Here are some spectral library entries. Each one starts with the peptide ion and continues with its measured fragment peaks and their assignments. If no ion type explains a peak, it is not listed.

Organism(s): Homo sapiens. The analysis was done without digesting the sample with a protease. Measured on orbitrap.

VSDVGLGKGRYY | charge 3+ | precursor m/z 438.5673
m/z 129.1021: 13 = int. VG-CO
m/z 136.0754: 9 = immonium Y
m/z 143.1176: 6 = int. GL-CO
m/z 157.0967: 1 = int. VG
m/z 159.1124: 15 = a2
m/z 169.0961: 1 = b2-H2O
m/z 171.1130: 2 = int. GL
m/z 175.0713: 6 = int. SD-CO
m/z 182.0805: 3 = y1
m/z 186.1240: 5 = int. GK
m/z 187.1075: 21 = b2
m/z 203.0661: 10 = int. SD
m/z 215.1024: 6 = int. DV
m/z 272.1235: 9 = int. DVG
m/z 284.1229: 3 = b3-H2O
m/z 302.1346: 6 = b3
m/z 345.1442: 1 = y2
m/z 359.1572: 13 = int. SDVG
m/z 428.7391: 7 = y7++
m/z 558.2651: 25 = y4
m/z 686.3632: 12 = y5
m/z 726.3534: 2 = y6-NH3
m/z 743.3823: 88 = y6
m/z 856.4651: 17 = y7
m/z 896.4594: 1 = y8-NH3
m/z 913.4861: 100 = y8
m/z 1012.5481: 53 = y9
m/z 1127.5835: 20 = y10
m/z 1196.5972: 7 = y11-H2O
m/z 1214.6136: 66 = y11
m/z 1313.6836: 31 = p
Confidence: very strong